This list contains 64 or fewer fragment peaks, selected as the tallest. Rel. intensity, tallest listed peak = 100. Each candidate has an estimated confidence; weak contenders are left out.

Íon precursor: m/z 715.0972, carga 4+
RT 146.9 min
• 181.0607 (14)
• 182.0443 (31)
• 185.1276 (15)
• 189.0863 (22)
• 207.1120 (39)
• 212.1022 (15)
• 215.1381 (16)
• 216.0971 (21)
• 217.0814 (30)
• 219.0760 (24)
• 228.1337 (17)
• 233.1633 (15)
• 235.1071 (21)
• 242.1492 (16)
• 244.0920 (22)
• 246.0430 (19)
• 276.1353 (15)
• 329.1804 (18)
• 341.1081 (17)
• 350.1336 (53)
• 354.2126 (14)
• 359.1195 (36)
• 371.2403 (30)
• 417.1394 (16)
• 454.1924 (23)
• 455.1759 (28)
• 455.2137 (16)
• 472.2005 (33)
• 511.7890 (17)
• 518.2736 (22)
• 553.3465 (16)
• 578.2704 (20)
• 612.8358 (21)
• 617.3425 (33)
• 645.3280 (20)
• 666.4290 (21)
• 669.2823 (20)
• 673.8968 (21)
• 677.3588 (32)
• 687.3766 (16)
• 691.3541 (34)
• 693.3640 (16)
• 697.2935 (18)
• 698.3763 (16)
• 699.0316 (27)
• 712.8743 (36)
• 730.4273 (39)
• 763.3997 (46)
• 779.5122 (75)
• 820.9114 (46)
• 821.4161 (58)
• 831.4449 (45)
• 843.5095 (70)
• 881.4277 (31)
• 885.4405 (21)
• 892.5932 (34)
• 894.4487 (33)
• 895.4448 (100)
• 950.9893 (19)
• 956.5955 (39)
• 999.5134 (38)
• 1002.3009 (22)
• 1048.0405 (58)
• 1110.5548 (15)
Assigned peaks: {"y15^2+ isotope": 821.4161, "y19^2+": 1048.0405, "y15^2+": 820.9114, "y14^2+": 763.3997, "y18^2+": 999.5134, "y13^2+": 712.8743, "y16^2+": 894.4487, "y12^2+": 677.3588, "y19^3+": 699.0316, "y16-18^2+": 885.4405, "y11^2+": 612.8358, "y17^2+": 950.9893, "y9^2+": 511.7890}
Likeliest peptide: DM[Oxidation]QEDKPPLFDTAETTASSLSVFRR (prob. 90%)
Precursor error: -0.1 ppm | Explained intensity: 25% | Bonds covered: 10 of 24 | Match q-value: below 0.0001 | Protein: Argininosuccinate lyase (argH, Q8KDJ5) | Taxon: Chlorobaculum tepidum | Residues whose order the peaks leave open: D1-K6, A17-R25

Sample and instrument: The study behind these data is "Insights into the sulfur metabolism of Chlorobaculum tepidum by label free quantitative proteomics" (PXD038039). Sample origin: Chlorobaculum tepidum TLS. Sample details: material: whole cell lysate; time: 40 hours post incubation. Peptides were generated by digestion with trypsin. Fragmented using HCD.